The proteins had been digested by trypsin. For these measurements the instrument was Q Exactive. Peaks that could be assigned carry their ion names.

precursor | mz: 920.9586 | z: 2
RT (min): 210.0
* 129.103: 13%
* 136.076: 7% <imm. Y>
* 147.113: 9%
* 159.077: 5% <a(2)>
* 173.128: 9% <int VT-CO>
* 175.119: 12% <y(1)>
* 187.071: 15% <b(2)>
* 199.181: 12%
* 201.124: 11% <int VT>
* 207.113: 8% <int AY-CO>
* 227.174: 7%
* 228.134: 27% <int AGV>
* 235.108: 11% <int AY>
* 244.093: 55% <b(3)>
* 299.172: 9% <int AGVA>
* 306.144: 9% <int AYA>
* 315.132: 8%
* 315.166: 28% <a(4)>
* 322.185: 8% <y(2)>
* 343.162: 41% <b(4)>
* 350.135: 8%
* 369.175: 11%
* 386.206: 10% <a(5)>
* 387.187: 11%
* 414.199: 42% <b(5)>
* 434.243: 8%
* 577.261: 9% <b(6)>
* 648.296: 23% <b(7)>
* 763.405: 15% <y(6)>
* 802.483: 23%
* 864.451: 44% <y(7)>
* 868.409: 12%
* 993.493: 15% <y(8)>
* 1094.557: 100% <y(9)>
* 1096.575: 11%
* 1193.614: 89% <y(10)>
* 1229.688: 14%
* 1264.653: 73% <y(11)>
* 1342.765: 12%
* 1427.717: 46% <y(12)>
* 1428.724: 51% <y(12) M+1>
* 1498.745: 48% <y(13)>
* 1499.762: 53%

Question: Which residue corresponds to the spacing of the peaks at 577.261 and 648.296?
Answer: For a gap of 71.035, the match is alanine (A), with residue mass 71.037.

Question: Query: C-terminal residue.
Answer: Arginine, written R.

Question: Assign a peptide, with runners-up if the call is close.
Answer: DAGVAYAVTETAEQLFR, probability 99%

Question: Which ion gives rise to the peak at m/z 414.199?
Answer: At m/z 414.199 the ion is b(5), which denotes the first 5 residues (DAGVA), charge 1+.

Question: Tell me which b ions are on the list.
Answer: b2, b3, b4, b5, b6 and b7.